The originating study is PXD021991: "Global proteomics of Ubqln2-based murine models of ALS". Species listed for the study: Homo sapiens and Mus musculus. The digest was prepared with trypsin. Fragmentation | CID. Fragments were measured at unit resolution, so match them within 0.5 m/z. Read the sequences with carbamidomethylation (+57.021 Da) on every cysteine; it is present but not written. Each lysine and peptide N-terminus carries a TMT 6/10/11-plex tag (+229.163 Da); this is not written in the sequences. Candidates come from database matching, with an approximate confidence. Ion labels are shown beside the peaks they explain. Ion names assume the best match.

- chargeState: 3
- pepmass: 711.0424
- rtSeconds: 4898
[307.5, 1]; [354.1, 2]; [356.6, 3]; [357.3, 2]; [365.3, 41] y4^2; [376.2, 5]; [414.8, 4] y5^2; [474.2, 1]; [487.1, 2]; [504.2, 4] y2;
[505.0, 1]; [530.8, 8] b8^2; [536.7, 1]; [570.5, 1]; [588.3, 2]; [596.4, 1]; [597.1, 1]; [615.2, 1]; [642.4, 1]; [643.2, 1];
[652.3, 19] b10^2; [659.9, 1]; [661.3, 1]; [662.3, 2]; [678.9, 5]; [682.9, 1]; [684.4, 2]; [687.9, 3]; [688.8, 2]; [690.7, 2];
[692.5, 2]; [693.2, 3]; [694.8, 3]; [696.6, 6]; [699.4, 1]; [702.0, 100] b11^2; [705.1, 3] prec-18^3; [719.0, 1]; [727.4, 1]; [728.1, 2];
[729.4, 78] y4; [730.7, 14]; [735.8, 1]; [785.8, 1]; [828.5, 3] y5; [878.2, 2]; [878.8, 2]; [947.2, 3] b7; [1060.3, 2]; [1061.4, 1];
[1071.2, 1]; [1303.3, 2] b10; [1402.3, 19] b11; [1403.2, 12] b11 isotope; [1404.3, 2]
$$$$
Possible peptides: {"SSEEGPMLDQVPQQK": 0.99}
Modifications: only the fixed ones
Mass error: +1.0 ppm
Bonds covered: 5 of 14
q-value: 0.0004
Observed mass: 2130.105 Da